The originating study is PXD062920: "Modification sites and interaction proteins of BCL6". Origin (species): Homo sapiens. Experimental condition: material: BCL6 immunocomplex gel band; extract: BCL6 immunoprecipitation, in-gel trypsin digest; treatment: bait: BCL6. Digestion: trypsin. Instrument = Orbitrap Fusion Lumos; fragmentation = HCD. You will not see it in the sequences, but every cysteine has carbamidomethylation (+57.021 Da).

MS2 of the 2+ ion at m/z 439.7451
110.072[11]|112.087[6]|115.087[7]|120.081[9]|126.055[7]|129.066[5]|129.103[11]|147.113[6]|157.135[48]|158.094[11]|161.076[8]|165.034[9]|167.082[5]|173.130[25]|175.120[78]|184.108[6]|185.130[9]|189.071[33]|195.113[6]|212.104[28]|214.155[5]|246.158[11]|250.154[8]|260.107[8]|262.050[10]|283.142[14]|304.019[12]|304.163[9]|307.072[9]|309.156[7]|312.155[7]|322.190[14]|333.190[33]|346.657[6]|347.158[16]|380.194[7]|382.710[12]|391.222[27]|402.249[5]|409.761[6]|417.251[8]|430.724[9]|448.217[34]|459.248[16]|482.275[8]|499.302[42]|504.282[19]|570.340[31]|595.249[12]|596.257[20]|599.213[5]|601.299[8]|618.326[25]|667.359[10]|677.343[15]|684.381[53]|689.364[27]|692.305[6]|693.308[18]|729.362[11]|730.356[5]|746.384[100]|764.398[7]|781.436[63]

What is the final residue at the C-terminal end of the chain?
Arginine [R].

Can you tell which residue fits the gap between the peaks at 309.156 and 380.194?
The separation is 71.038, consistent with alanine (A) at residue mass 71.037.

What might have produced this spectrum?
{"PPNAPLNR": "99%"}

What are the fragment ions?
immonium R-NH3 = 112.09; y1-NH3 = 158.09; y1 = 175.12; b2 = 195.11; y4 2+ = 250.15; int(PNA) = 283.14; b3 = 309.16; b4 = 380.19; y7-NH3 2+ = 382.71; y7 2+ = 391.22; y3 = 402.25; y4-NH3 = 482.28; y4 = 499.30; y5 = 570.34; y6-NH3 = 667.36; y6 = 684.38; y7 = 781.44

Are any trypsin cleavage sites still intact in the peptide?
No missed cleavages.

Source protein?
B-cell lymphoma 6 protein (BCL6, P41182), residues 318 to 325.